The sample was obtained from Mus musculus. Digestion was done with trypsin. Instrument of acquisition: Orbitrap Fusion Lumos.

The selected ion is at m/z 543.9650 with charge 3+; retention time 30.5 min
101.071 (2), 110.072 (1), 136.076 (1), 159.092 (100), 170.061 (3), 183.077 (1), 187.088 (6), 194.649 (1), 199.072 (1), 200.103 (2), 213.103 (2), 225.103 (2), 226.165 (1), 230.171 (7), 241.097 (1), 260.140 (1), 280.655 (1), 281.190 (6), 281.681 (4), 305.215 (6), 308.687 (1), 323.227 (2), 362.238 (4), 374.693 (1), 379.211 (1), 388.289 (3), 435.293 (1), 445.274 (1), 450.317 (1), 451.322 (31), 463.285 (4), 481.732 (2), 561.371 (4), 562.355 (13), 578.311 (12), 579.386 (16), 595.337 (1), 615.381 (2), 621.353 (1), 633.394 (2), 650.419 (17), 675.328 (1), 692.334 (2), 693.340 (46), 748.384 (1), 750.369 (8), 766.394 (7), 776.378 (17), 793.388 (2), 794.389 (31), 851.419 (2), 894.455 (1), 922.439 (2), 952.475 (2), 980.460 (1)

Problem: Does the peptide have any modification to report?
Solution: Yes, it carries a TMTpro tag on the N-terminus and a TMTpro tag on K9.

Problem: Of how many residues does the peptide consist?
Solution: Peptide length = 9 residues.

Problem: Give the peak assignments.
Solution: y1 = 451.322; y1++ = 226.165; y2 = 579.386; y3 = 650.419; b1 = 362.238; b2 = 463.285; b3 = 578.311; b4 = 693.340; b5 = 794.389; b6 = 980.460; y2-H2O = 561.371; y2-NH3 = 562.355; y2-NH3++ = 281.681; y3-NH3 = 633.394; b2-H2O = 445.274; b4-H2O = 675.328; b5-H2O = 776.378; a2 = 435.293; a5 = 766.394; a6 = 952.475; int. AQ = 200.103; immonium Q = 101.071; immonium W = 159.092; cleaved tag = 305.215

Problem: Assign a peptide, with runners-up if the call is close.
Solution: [TMTpro]-GTDDTWAQK[TMTpro]
Reliability: very strong, 99%

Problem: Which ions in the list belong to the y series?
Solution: y1, y2 and y3.

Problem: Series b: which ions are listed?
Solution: b1, b2, b3, b4, b5 and b6.

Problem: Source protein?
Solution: Unconventional myosin-Va (Myo5a, Q99104), residues 518 to 526.